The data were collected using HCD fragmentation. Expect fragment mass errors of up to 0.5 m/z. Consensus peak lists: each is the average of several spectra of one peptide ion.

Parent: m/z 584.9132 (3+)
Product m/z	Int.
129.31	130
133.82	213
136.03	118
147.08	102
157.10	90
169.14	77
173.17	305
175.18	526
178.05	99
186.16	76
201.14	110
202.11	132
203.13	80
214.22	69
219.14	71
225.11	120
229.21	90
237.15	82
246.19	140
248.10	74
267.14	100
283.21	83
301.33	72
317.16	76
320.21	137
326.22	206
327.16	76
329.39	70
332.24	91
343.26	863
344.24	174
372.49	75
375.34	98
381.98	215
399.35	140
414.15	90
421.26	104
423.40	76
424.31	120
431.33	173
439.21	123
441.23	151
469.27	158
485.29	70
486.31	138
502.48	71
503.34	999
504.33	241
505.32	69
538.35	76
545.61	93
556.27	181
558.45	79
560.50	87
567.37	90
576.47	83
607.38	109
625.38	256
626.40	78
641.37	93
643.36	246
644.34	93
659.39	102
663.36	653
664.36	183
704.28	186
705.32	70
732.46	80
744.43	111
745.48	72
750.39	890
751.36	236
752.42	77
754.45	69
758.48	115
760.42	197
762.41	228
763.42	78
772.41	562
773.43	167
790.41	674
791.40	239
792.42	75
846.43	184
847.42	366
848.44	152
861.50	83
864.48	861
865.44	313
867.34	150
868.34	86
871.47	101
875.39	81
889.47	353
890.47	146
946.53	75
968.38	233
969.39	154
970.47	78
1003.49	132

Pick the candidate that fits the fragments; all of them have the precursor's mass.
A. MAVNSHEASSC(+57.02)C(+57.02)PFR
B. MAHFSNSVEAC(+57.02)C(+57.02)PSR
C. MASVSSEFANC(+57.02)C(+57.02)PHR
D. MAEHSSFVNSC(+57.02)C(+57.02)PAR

Choice D, MAEHSSFVNSC(+57.02)C(+57.02)PAR.

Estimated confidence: almost certain, 99%
What each peak is:
  175.18 y1
  229.21 y2-NH3
  246.19 y2
  326.22 y3-NH3
  332.24 b3
  343.26 y3
  441.23 a4
  469.27 b4
  485.29 y4-H2O
  486.31 y4-NH3
  502.48 b9²⁺
  503.34 y4
  504.33 y4 13C
  538.35 b5-H2O
  556.27 b5
  643.36 b6
  644.34 b6 13C
  663.36 y5
  664.36 y5 13C
  750.39 y6
  751.36 y6 13C
  754.45 b13²⁺
  772.41 b7-H2O
  773.43 b7-H2O 13C
  790.41 b7
  791.40 b7 13C
  864.48 y7
  865.44 y7 13C
  871.47 b8-H2O
  889.47 b8
  890.47 b8 13C
  946.53 y8-NH3
  1003.49 b9